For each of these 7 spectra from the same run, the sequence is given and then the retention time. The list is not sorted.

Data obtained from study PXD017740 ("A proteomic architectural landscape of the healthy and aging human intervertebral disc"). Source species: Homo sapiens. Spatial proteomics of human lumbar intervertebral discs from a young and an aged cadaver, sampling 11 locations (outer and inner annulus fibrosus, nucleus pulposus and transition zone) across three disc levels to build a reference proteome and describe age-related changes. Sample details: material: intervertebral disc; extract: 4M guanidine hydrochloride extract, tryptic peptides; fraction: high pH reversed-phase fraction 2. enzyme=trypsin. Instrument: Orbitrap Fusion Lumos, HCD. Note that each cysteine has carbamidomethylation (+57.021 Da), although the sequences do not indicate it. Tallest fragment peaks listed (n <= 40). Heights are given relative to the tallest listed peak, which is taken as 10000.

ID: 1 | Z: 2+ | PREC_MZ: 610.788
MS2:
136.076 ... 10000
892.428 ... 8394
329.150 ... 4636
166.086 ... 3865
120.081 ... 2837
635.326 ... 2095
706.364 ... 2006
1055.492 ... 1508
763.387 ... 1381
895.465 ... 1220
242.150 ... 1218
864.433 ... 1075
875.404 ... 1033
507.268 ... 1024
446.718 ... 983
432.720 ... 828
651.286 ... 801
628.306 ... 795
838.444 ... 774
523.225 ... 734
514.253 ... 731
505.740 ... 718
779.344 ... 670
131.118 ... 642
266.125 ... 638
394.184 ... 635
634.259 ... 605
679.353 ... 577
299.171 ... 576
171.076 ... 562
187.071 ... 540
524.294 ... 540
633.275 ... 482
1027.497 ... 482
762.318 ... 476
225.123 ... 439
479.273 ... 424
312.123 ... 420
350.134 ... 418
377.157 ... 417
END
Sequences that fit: {"LQQHQAGEYF": 0.99}
Identified fragments:
120.08 imm F
136.08 imm Y
166.09 y1
187.07 int(GE)
225.12 b2-NH3
242.15 b2
266.13 int(QH)
329.15 y2
350.13 int(GEY)
394.18 int(QQH)
446.72 b8++
479.27 a4
507.27 b4
635.33 b5
706.36 b6
763.39 b7
864.43 a8
875.40 b8-NH3
892.43 b8
1027.50 a9
1055.49 b9
Retention time: 37.8 min

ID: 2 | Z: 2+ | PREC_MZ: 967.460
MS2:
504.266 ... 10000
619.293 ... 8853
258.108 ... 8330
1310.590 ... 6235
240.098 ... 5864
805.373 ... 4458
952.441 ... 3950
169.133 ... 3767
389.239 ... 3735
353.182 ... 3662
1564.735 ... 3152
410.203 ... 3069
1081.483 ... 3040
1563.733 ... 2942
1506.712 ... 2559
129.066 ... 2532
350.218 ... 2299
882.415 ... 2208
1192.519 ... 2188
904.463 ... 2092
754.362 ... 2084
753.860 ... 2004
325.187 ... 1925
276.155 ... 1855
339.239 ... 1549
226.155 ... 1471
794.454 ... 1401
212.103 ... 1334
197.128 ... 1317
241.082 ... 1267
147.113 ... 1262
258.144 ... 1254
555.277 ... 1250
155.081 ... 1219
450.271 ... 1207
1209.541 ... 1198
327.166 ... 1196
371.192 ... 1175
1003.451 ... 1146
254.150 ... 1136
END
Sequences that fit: {"EQLGPVTQEFWDN[Deamidated]LEK": 0.99}
Identified fragments:
147.11 y1
155.08 int(GP)
169.13 int(PV-CO)
197.13 int(PV)
240.10 b2-H2O
241.08 b2-NH3
254.15 int(GPV)
258.11 b2
258.14 y2-H2O
276.16 y2
353.18 b3-H2O
371.19 b3
389.24 y3
410.20 b4-H2O
504.27 y4
555.28 int(PVTQE)
619.29 y5
753.86 y12++
754.36 y12++ isotope
805.37 y6
952.44 y7
1081.48 y8
1192.52 y9-NH3
1209.54 y9
1310.59 y10
1506.71 y12
1563.73 y13
1564.74 y13 isotope
Retention time: 126.6 min

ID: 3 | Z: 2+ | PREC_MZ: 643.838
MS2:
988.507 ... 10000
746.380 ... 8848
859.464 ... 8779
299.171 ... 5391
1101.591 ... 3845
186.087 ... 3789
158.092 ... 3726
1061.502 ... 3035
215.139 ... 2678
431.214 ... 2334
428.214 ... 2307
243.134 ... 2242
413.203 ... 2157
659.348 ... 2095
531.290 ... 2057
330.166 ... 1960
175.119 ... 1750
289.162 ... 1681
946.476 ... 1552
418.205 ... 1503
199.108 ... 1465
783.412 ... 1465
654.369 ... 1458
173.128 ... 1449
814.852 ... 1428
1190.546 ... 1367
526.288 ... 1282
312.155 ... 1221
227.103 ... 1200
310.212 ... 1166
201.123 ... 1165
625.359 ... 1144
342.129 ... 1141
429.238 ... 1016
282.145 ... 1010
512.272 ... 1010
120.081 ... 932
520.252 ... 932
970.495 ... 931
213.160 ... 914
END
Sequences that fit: {"NALELSQLENR": 0.99}
Identified fragments:
158.09 a2
173.13 int(LS-CO)
175.12 y1
186.09 b2
201.12 int(LS)
215.14 int(LE-CO)
243.13 int(LE)
282.15 b3-NH3
289.16 y2
299.17 b3
312.16 int(ELS-H2O)
330.17 int(ELS)
418.21 y3
428.21 b4
531.29 y4
659.35 y5
746.38 y6
859.46 y7
970.50 y8-H2O
988.51 y8
1101.59 y9
Retention time: 71.1 min

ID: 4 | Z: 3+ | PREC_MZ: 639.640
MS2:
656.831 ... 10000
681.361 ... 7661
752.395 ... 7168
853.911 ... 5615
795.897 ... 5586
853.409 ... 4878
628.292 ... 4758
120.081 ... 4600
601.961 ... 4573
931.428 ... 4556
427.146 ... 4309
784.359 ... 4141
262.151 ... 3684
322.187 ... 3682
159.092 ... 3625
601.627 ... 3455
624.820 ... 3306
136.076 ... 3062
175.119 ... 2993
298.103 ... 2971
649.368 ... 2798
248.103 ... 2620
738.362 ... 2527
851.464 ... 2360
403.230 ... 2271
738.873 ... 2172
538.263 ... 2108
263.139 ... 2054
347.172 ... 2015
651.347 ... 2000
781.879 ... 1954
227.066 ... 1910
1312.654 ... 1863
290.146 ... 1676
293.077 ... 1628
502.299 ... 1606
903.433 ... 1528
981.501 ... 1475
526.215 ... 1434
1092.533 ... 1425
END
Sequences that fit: {"NPDNDIRPWCFVLN[Deamidated]R": 0.99}
Identified fragments:
120.08 imm F
159.09 imm W
175.12 y1
290.15 y2
403.23 y3
502.30 y4
601.63 y14+++
601.96 y14+++ isotope
624.82 y9++
649.37 y5
681.36 y10++
738.87 y11++
795.90 y12++
853.41 y13++
853.91 y13++ isotope
1092.53 y8
Retention time: 114.1 min

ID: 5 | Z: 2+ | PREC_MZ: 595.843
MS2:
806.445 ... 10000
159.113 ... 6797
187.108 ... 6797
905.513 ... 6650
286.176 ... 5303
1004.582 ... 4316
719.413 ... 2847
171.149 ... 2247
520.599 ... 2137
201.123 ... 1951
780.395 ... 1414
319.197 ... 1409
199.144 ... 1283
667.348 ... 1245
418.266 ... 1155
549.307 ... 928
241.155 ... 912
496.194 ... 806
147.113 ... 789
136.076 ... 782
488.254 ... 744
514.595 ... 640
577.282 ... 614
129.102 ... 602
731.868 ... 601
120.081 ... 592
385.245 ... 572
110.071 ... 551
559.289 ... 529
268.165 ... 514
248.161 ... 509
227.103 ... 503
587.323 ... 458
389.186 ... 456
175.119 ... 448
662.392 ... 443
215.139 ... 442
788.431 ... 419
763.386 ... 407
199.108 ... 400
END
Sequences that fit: {"SVVVSGLMVATK": 0.99}
Identified fragments:
129.10 y1-H2O
147.11 y1
159.11 a2
171.15 int(VV-CO)
187.11 b2
199.14 int(VV)
248.16 y2
268.17 b3-H2O
286.18 b3
319.20 y3
385.25 b4
389.19 int(SGLM)
418.27 y4
549.31 y5
662.39 y6
719.41 y7
788.43 y8-H2O
806.45 y8
905.51 y9
1004.58 y10
Retention time: 78.8 min

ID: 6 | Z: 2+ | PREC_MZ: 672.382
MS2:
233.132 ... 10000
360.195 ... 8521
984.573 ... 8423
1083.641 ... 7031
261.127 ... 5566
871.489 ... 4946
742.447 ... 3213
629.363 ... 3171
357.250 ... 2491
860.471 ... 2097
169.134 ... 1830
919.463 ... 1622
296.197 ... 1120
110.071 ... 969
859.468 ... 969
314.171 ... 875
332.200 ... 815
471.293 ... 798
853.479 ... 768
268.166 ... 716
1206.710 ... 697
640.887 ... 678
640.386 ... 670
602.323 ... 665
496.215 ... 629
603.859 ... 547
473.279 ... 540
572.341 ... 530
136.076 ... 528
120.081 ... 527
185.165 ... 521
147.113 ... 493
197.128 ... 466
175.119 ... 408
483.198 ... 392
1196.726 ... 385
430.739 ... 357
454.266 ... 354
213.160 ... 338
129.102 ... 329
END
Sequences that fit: {"M[Oxidation]IVIELGTNPLK": 0.99}
Identified fragments:
129.10 y1-H2O
147.11 y1
185.17 int(IV-CO)
197.13 b2-CH4SO
213.16 int(IV)
233.13 a2
261.13 b2
296.20 b3-CH4SO
332.20 a3
357.25 y3
360.20 b3
454.27 y4-NH3
471.29 y4
473.28 b4
572.34 y5
602.32 b5
629.36 y6
640.39 parent-CH4SO++
640.89 parent-CH4SO++ isotope
742.45 y7
853.48 y8-H2O
871.49 y8
984.57 y9
1083.64 y10
1196.73 y11
Retention time: 102.2 min

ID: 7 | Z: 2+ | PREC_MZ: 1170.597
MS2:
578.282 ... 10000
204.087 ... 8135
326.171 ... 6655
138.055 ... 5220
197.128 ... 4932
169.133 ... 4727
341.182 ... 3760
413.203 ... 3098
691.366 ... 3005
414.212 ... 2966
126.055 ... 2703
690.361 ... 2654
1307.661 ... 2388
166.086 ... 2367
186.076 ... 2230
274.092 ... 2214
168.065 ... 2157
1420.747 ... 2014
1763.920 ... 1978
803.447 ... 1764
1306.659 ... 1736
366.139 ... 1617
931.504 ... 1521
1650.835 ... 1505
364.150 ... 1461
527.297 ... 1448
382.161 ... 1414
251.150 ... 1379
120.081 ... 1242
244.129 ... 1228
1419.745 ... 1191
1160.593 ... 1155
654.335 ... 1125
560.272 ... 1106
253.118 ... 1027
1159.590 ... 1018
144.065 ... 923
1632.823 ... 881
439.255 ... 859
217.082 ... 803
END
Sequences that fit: {"IHYLYLQNNFITELPVESF": 0.99}
Identified fragments:
120.08 imm F
166.09 y1
251.15 b2
253.12 y2
326.17 int(PVE)
364.15 y3-H2O
382.16 y3
413.20 int(PVES)
414.21 b3
439.26 int(ELPV)
527.30 b4
560.27 y5-H2O
578.28 y5
690.36 b5
691.37 y6
803.45 b6
931.50 b7
1159.59 b9
1160.59 b9 isotope
1306.66 b10
1307.66 b10 isotope
1419.75 b11
1420.75 b11 isotope
1650.84 y14
Retention time: 151.3 min